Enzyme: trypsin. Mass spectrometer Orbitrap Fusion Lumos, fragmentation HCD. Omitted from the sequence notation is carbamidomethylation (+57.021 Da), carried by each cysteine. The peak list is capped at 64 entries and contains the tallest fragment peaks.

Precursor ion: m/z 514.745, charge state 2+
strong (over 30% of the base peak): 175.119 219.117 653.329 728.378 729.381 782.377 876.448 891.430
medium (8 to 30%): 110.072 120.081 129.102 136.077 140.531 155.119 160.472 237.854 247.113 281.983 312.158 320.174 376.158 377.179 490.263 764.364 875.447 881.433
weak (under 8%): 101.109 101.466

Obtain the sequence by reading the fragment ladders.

The precursor ion at m/z 514.745 carries charge 2+, so its neutral mass is 1027.475 Da.

y ladder, starting at 19.018 for water plus a proton, read from the C-terminus:
y1 175.119: +156.101 = R
y3 377.179: +202.060 = possibly A + M, or D + S
y4 490.263: +113.084 = L/I
y5 653.329: +163.066 = Y
y6 782.377: +129.048 = E
y7 881.433: +99.056 = V
Step from the final y ion to the whole peptide (MH+): 147.05 = M(+15.99)

The b ladder begins at 1.007 (a proton) and is read from the N-terminus:
b2 247.113: +246.106 = possibly M(+15.99) + V
b3 376.158: +129.045 = E

That gives M(+15.99)VEYL<gap 202.060>R; these steps do not settle the rest. I and L are not distinguished.

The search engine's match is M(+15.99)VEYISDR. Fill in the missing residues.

- SD: calculated 202.059, observed 202.060
The peptide's calculated mass is 1027.464 Da.

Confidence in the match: high, 99%
Marked peaks:
175.119 y1
377.179 y3
490.263 y4
653.329 y5
782.377 y6
881.433 y7
247.113 b2
376.158 b3
764.364 y6-18
312.158 b3-64
219.117 a2
136.077 immonium Y